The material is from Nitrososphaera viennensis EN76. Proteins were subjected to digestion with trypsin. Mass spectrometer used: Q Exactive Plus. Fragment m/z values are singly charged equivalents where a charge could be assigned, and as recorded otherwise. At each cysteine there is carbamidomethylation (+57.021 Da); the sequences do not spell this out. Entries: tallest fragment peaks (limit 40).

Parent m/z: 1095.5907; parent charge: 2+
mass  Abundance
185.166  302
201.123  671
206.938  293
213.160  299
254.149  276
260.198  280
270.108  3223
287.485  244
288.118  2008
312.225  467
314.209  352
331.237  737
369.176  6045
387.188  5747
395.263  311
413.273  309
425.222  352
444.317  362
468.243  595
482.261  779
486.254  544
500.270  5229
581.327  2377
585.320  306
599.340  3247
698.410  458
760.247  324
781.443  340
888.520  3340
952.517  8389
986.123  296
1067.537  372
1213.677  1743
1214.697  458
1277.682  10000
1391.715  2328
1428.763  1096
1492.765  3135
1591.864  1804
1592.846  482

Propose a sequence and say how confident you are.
{"DATVIVVTNPLDPM(ox)TYLALK": 0.99}

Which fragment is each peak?
1277.682 = y11, 952.517 = y8, 369.176 = b4-H2O, 387.188 = b4, 500.270 = b5, 888.520 = y8-CH4SO, 599.340 = b6, 270.108 = b3-H2O, 1492.765 = y13, 581.327 = b6-H2O, 1391.715 = y12, 288.118 = b3, 1591.864 = y14, 1213.677 = y11-CH4SO, 482.261 = b5-H2O, 331.237 = y3, 201.123 = int. TV, 312.225 = int. VIV, 698.410 = b7, 1067.537 = y9, 444.317 = y4, 314.209 = y3-NH3, 781.443 = b8-H2O, 413.273 = int. TVIV, 185.166 = int. VI-CO, 213.160 = int. VI, 260.198 = y2

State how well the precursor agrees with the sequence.
Compared with the calculated m/z (1095.5900), the error amounts to +0.7 ppm.

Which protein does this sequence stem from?
Malate dehydrogenase (mdh, A0A060HG74), residues 110 to 129.

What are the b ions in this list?
b3, b4, b5, b6 and b7.

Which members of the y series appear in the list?
y2, y3, y4, y8, y9, y11, y12, y13 and y14.